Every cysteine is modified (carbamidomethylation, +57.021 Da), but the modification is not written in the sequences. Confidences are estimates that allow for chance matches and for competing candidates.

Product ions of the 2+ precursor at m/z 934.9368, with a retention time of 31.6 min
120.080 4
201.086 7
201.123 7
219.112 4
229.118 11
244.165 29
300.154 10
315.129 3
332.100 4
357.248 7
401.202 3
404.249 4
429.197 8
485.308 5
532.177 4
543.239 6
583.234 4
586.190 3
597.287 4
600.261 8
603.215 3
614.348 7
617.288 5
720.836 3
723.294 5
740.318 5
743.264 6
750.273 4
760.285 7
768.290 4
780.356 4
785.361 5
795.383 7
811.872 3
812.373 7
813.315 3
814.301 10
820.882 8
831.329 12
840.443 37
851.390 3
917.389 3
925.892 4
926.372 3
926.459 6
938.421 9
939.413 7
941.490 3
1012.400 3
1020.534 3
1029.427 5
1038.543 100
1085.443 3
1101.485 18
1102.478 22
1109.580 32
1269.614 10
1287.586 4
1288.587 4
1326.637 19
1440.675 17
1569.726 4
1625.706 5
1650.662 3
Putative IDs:
1) DIAENGCAPTPEEQLPK	99%
Modified residues: only the fixed ones; Formula: C78H125N21O30S; Calculated mass: 1867.8622 Da; Intensity explained: 75%; Backbone bonds with an ion: 13 of 16; Observed mass: 1867.859 Da
Ion assignments:
- internal AE, 201.086
- a2, 201.123
- b2, 229.118
- y2, 244.165
- b3, 300.154
- internal AEN, 315.129
- internal NGC, 332.100
- y3, 357.248
- a4, 401.202
- b4, 429.197
- y4, 485.308
- b5, 543.239
- b6-17, 583.234
- internal PEEQL, 597.287
- b6, 600.261
- y5, 614.348
- y13^2+, 720.836
- b7-17, 743.264
- b7, 760.285
- y14^2+, 785.361
- y15-18^2+, 811.872
- y15-17^2+, 812.373
- b8-18, 813.315
- b8-17, 814.301
- y15^2+, 820.882
- b8, 831.329
- y7, 840.443
- y8, 941.490
- b10-17, 1012.400
- y9-18, 1020.534
- b10, 1029.427
- y9, 1038.543
- y10, 1109.580
- y11, 1269.614
- y12, 1326.637
- y13, 1440.675
- y14, 1569.726
- b15, 1625.706

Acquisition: Experimental condition: run type: standard. Tandem mass spectra were obtained by HCD. Material: synthetic peptides.